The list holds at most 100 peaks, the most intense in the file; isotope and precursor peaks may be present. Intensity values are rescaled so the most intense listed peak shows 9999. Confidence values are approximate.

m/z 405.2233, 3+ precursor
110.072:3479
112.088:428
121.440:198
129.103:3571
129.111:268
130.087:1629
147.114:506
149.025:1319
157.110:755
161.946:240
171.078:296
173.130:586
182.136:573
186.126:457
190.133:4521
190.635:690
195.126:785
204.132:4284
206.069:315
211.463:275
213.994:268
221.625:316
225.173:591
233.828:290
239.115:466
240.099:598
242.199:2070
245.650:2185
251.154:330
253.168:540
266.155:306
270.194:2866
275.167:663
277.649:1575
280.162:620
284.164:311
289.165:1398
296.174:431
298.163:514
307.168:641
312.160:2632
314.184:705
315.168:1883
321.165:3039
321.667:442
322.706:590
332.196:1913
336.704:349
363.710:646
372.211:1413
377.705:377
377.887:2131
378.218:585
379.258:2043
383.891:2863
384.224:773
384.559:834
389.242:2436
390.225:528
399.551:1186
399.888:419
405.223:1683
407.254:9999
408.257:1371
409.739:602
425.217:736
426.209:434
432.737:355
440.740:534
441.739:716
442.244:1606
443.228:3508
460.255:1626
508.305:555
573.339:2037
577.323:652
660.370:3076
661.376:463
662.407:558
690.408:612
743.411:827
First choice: RLHM[Oxidation]SLQQGK
Match probability: 0.99
Elemental formula: C50H88N18O15S
Precursor mass error: +6.9 ppm
Explained intensity: 72%
Backbone bonds with an ion: 8 of 9
Protein: BAR/IMD domain-containing adapter protein 2 (BAIAP2, Q9UQB8)
Residues whose order the peaks leave open: R1-L2
Matched peaks: y1 147.114; y2 204.132; y3 332.196; y4 460.255; y5 573.339; y6 660.370; b2 270.194; b3 407.254; b4^2 277.649; b5^2 321.165; b6^2 377.705; b7^2 441.739; y1-H2O 129.103; y1-NH3 130.087; y2-H2O 186.126; y3-H2O 314.184; y3-NH3 315.168; y4-H2O 442.244; y4-NH3 443.228; y7-CH4SO 743.411; b2-NH3 253.168; b3-H2O 389.242; b3-NH3 390.225; b3-H2O^2 195.126; b5-CH4SO 577.323; b5-H2O^2 312.160; b6-CH4SO 690.408; b7-H2O^2 432.737; a2 242.199; a3 379.258; p-CH4SO^3 383.891; p-NH3^3 399.551; p^3 405.223; internal LH 251.154; immonium H 110.072; immonium R-NH3 112.088; b5^2 isotope 321.667; p-CH4SO^3 isotope 384.224; p-CH4SO^3 2nd isotope 384.559; p-NH3^3 isotope 399.888; b3 isotope 408.257; y6 isotope 661.376

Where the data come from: Origin (species): Homo sapiens. Acquired with HCD fragmentation.